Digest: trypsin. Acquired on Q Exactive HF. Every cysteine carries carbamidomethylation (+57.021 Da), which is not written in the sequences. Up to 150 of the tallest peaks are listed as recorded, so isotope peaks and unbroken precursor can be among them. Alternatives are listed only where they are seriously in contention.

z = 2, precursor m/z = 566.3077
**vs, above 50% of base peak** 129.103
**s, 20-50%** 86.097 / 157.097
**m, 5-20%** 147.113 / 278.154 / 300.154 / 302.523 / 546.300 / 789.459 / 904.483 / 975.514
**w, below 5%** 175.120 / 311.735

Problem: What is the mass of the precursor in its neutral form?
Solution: 1130.601 Da, i.e. (m/z − 1.00728) × 2.

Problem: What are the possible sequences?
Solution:
* GVADLLDAVMK	firm

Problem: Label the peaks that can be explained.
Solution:
- imm(L/I), 86.097
- a2, 129.103
- y1, 147.113
- b2, 157.097
- y2, 278.154
- int. ADL, 300.154
- y7, 789.459
- y8, 904.483
- y9, 975.514

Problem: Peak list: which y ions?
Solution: y1, y2, y7, y8 and y9.

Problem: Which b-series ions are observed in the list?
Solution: b2.